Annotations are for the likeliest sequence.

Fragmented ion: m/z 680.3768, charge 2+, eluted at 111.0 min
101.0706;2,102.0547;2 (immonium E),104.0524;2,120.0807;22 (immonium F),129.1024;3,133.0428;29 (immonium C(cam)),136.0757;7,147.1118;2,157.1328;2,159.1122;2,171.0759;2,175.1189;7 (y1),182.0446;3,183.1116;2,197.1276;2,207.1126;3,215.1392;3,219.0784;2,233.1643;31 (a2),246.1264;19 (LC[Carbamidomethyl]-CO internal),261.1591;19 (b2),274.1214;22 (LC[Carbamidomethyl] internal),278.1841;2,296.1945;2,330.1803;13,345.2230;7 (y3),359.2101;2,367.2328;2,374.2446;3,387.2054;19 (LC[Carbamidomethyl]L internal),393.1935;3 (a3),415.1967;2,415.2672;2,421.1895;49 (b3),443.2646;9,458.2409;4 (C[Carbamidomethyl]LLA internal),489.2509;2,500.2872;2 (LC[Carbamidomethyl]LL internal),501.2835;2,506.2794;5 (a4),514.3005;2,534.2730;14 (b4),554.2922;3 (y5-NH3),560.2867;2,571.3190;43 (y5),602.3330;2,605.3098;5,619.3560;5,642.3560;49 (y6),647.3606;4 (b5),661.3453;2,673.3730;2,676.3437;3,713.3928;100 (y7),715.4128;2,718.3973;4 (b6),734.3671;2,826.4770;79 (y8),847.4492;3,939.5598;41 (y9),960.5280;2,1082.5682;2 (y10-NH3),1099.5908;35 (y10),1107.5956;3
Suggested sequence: FLC[Carbamidomethyl]LLAAPEGIR
Probability correct: 0.99
Elemental formula: C62H102N16O16S; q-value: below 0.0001; Observed mass: 1358.739 Da; Stretches of unproven order: F1-L2, P8-E9, G10-I11
Probable co-eluting peptide: DM[Oxidation]GGTPDLMFIIDTNKEK (3+, m/z 680.99): 147.11 y1 | 734.37 y6 | 847.45 y7 | 960.53 y8 | 1107.60 y9

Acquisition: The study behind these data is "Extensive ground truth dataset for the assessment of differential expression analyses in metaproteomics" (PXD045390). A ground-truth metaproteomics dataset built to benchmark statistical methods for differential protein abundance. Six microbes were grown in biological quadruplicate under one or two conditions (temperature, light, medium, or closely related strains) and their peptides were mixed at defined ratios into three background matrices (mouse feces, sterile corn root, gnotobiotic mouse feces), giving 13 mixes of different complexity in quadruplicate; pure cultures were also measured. The proteins were cleaved with trypsin. Acquired on Orbitrap Exploris 480 with HCD.